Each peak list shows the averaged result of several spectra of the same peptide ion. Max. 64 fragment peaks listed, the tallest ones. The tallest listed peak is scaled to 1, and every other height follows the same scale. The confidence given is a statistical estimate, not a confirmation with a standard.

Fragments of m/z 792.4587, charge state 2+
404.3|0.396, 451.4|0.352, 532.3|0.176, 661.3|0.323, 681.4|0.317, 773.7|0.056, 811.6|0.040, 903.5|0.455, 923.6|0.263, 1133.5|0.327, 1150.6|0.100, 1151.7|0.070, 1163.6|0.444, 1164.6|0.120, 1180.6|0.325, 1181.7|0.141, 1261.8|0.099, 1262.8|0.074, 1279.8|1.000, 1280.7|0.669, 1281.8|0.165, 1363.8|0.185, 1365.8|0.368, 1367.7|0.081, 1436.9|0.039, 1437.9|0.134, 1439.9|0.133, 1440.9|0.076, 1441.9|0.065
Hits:
* (+304.21)-VQELETEK(+304.21) - 0.98
Chemical formula: C55[13C]14H118N16[15N]2O23; Matched intensity: 52%; Protein match: Glucose-1-phosphate adenylyltransferase large subunit 1, chloroplastic (ADG2, P55229); Species: Arabidopsis thaliana
Peak annotations:
y1 451.4
y3 681.4
y5 923.6
y7 1180.6
b1 404.3
b2 532.3
b3 661.3
b5 903.5
b7 1133.5
y7-NH3 1163.6
y7-NH3 M+1 1164.6
y7 M+1 1181.7

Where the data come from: The sample derives from Arabidopsis thaliana. Precursors were fragmented using CID. Fragment m/z values are accurate only to about 0.5.